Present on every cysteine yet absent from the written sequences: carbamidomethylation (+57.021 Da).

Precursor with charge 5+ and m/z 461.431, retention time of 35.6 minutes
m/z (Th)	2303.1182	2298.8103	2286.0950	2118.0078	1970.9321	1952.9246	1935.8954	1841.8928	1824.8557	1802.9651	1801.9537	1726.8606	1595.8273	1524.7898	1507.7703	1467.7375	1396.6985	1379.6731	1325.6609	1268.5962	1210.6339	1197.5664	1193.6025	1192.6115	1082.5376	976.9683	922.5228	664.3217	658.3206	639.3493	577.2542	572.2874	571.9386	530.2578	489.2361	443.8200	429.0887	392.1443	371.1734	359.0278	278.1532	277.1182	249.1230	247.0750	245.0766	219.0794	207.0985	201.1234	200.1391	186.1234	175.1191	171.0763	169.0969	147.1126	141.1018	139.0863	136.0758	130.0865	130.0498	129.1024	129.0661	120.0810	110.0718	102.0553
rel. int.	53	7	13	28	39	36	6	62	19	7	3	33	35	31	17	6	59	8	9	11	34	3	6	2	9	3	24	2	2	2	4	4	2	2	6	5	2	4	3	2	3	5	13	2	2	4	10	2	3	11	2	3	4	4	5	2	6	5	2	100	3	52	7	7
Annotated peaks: 147.1126: y1 | 278.1532: y2 | 1082.5376: y8 | 1210.6339: y9 | 1325.6609: y10 | 1396.6985: y11 | 1524.7898: y12 | 1595.8273: y13 | 1726.8606: y14 | 1841.8928: y15 | 1970.9321: y16 | 2118.0078: y17 | 186.1234: b2 | 577.2542: b5 | 129.1024: y1-H2O | 130.0865: y1-NH3 | 1193.6025: y9-NH3 | 1379.6731: y11-NH3 | 1507.7703: y12-NH3 | 1824.8557: y15-NH3 | 1952.9246: y16-H2O | 976.9683: y16-H2O++ | 169.0969: b2-NH3 | 2303.1182: precursor | 200.1391: int. AK | 219.0794: int. DM-CO | 245.0766: int. ED | 247.0750: int. DM | 249.1230: int. FE-CO | 277.1182: int. FE | 392.1443: int. FED | 102.0553: imm. E | 120.0810: imm. F | 136.0758: imm. Y
Peptide matches: {"GKFEDMAKADKARYEREMK": "99%"}
Molecular formula: C98H159N29O31S2
Monoisotopic mass: 2302.1198 Da
Matched intensity: 82%
Bonds covered: 12 of 18
Protein's organism: Mus musculus
Neutral mass: 2302.119 Da
Order taken from the database: G1-K2, A12-E17

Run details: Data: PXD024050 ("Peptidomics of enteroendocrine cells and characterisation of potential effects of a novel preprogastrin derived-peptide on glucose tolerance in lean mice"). Species: Mus musculus. Digestion protocol: none (no protease). MS/MS acquired on Q Exactive.